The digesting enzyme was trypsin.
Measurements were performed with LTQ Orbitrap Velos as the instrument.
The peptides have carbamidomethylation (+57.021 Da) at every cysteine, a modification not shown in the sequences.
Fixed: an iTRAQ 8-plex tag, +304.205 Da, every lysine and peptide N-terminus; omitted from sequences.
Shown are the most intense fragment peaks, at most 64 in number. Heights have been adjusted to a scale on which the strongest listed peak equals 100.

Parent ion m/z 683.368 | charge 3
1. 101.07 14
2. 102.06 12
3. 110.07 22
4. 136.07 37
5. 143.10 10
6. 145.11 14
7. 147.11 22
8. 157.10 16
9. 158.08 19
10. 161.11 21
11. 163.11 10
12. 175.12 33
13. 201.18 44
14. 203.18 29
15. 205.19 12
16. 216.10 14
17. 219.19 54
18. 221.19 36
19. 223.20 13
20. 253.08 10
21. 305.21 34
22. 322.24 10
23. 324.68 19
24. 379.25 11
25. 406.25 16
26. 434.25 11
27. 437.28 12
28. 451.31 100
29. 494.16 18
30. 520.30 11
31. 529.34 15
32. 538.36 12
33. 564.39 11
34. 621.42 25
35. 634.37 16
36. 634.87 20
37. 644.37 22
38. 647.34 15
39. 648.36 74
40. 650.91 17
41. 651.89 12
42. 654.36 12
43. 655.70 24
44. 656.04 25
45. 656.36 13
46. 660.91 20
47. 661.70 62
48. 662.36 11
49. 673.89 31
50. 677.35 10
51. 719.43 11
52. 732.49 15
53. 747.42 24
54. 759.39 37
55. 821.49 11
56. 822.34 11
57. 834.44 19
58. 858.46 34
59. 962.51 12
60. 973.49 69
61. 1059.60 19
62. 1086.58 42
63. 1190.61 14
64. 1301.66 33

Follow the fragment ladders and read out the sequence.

The neutral mass calculated from the precursor m/z 683.368 and charge 3+ is 2047.082 Da.

y-ion series, C-terminus onward, starting at 19.018 (water plus a proton):
y1 175.12: +156.10 = R
y 529.34: +354.22 = a stretch of undetermined residues
y 644.37: +115.03 = D
y 759.39: +115.02 = D
y 858.46: +99.07 = V
y 973.49: +115.03 = D
y 1086.58: +113.09 = L/I
y 1301.66: +215.08 = perhaps N + T, or Q + S (order unknown)
MH+ - last y ion: 746.43 = a stretch of undetermined residues

b-ion series, N-terminus onward, starting at 1.007 (a proton):
b1 406.25: +405.24 = T with the terminal +304.21
b2 520.30: +114.05 = N
b3 648.36: +128.06 = Q
b4 747.42: +99.06 = V
b6 962.51: +215.09 = perhaps N + T, or Q + S (order unknown)
b8 1190.61: +228.10 = perhaps D + L/I, or E + V, or M + P, or N + N (order unknown)

Putting the steps together: TNQV[gap 215.09]LDVDD[gap 354.22]R. This is not a full sequence. Each L may be isoleucine.

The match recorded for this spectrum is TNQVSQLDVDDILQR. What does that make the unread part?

215.09 Da is SQ, whose residues add up to 215.091.
354.22 Da is ILQ, whose residues add up to 354.227.
Whole peptide: calculated 2047.085 Da, measured 2047.082.

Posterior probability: 99%
Ions assigned: 101.07 [imm. Q], 175.12 [y1+], 305.21 [whole tag], 406.25 [b1+], 520.30 [b2+], 529.34 [y4+], 644.37 [y5+], 648.36 [b3+], 677.35 [parent-H2O+++], 719.43 [a4+], 747.42 [b4+], 759.39 [y6+], 858.46 [y7+], 962.51 [b6+], 973.49 [y8+], 1086.58 [y9+], 1190.61 [b8+], 1301.66 [y11+]